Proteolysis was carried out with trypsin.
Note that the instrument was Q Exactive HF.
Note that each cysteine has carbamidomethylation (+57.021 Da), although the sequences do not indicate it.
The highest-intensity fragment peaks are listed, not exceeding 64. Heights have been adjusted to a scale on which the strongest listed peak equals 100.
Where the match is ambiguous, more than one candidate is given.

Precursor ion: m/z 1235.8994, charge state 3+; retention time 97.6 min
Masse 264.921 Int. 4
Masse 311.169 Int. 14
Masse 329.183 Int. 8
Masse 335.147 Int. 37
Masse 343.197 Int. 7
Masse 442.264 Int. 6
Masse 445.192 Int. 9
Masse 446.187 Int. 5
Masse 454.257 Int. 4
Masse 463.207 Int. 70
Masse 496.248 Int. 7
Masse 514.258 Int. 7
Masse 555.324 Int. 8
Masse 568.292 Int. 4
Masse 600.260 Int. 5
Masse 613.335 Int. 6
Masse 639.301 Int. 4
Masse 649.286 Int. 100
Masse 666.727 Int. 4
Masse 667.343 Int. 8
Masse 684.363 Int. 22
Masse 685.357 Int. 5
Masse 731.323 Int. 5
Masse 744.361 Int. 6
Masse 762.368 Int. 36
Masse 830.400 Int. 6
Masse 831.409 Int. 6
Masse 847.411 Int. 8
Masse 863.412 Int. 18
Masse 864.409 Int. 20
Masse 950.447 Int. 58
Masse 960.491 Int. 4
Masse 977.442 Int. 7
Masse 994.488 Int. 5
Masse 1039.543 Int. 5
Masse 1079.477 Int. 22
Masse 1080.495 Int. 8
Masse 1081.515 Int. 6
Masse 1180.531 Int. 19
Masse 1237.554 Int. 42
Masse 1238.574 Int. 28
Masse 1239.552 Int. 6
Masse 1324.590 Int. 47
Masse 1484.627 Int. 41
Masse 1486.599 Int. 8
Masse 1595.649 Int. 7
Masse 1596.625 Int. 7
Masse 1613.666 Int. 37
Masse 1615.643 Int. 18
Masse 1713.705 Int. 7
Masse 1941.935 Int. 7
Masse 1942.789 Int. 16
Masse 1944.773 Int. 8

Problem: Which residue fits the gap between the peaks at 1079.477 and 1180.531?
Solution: gap=101.054; residue=threonine (T); residue mass=101.048

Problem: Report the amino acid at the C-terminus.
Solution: That is arginine (R).

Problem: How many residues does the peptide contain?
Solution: Number of residues: 35.

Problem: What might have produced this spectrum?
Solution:
1. AVSALGNAYFGSGSGPITLDDVECSGTESTLWQCR (99%)

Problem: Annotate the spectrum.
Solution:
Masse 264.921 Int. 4 unknown
Masse 311.169 Int. 14 b4-H2O+
Masse 329.183 Int. 8 b4+
Masse 335.147 Int. 37 y2+
Masse 343.197 Int. 7 unknown
Masse 442.264 Int. 6 b5+
Masse 445.192 Int. 9 y3-H2O+
Masse 446.187 Int. 5 y3-NH3+
Masse 454.257 Int. 4 unknown
Masse 463.207 Int. 70 y3+
Masse 496.248 Int. 7 unknown
Masse 514.258 Int. 7 unknown
Masse 555.324 Int. 8 unknown
Masse 568.292 Int. 4 unknown
Masse 600.260 Int. 5 unknown
Masse 613.335 Int. 6 b7+
Masse 639.301 Int. 4 unknown
Masse 649.286 Int. 100 y4+
Masse 666.727 Int. 4 unknown
Masse 667.343 Int. 8 b8-NH3+
Masse 684.363 Int. 22 b8+
Masse 685.357 Int. 5 unknown
Masse 731.323 Int. 5 unknown
Masse 744.361 Int. 6 unknown
Masse 762.368 Int. 36 y5+
Masse 830.400 Int. 6 b9-NH3+
Masse 831.409 Int. 6 b9-NH3+ 13C
Masse 847.411 Int. 8 unknown
Masse 863.412 Int. 18 y6+
Masse 864.409 Int. 20 y6+ 13C
Masse 950.447 Int. 58 y7+
Masse 960.491 Int. 4 unknown
Masse 977.442 Int. 7 unknown
Masse 994.488 Int. 5 b10+
Masse 1039.543 Int. 5 unknown
Masse 1079.477 Int. 22 y8+
Masse 1080.495 Int. 8 unknown
Masse 1081.515 Int. 6 unknown
Masse 1180.531 Int. 19 y9+
Masse 1237.554 Int. 42 y10+
Masse 1238.574 Int. 28 unknown
Masse 1239.552 Int. 6 unknown
Masse 1324.590 Int. 47 y11+
Masse 1484.627 Int. 41 y12+
Masse 1486.599 Int. 8 unknown
Masse 1595.649 Int. 7 y13-H2O+
Masse 1596.625 Int. 7 y13-NH3+
Masse 1613.666 Int. 37 y13+
Masse 1615.643 Int. 18 unknown
Masse 1713.705 Int. 7 unknown
Masse 1941.935 Int. 7 unknown
Masse 1942.789 Int. 16 y16+
Masse 1944.773 Int. 8 unknown

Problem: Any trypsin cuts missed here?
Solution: No missed sites.

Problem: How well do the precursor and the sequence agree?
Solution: +1.1 ppm, based on a calculated m/z of 1235.8980.

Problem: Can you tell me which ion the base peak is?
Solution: Peak m/z 649.286 -> y4+: the last 4 residues (WQCR), charge 1+.

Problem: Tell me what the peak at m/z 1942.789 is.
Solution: Peak at m/z 1942.789, assigned y16+: the last 16 residues (DDVECSGTESTLWQCR), charge 1+.